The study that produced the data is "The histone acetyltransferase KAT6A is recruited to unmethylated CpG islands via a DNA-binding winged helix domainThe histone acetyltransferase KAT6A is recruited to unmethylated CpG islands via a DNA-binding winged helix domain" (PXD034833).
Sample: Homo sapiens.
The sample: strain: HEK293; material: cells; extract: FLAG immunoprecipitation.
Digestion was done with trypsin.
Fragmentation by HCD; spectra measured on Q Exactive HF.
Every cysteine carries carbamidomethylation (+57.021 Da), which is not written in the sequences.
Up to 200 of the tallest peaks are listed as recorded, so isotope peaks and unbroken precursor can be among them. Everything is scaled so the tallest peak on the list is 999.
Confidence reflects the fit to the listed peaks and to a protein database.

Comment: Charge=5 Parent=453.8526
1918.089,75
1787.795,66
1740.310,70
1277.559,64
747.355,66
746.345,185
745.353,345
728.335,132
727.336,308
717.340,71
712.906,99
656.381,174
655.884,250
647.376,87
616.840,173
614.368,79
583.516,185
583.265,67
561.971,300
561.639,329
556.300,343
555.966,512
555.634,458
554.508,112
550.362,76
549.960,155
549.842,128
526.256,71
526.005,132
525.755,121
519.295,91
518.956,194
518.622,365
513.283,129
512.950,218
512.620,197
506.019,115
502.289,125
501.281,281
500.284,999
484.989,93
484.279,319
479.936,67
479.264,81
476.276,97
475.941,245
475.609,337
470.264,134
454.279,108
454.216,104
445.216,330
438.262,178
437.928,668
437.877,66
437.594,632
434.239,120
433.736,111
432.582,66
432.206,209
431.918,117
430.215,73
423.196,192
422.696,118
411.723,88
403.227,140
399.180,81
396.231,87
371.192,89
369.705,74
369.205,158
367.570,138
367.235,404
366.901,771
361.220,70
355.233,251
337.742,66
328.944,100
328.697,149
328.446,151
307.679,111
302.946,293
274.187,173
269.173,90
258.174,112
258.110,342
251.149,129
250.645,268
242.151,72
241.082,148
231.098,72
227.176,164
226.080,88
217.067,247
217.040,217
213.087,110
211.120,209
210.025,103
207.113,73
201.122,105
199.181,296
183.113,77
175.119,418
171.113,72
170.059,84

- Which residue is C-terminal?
  R, arginine.

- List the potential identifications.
  IIQEVEENPDLRKGEIARR (0.99)

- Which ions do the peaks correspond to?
  366.901: y_9(3+), 437.928: y_11(3+) M+1, 437.594: y_11(3+), 175.119: y_1, 367.235: y_9(3+) M+1, 518.622: y_13(3+), 475.609: y_12(3+), 561.639: y_14(3+), 484.279: b_4, 561.971: y_14(3+) M+1, 199.181: a_2, 355.233: b_3, 655.884: y_11(2+), 475.941: y_12(3+) M+1, 518.956: y_13(3+) M+1, 438.262: y_11(3+) M+2, 656.381: y_11(2+) M+1, 227.176: b_2, 367.570: y_9(3+) M+2, 470.264: internal IQEV, 549.842: y_9(2+), 258.174: y_4(2+), 712.906: y_12(2+), 476.276: y_12(3+) M+2, 519.295: y_13(3+) M+2, 371.192: internal IQE, 647.376: y_11-17(2+)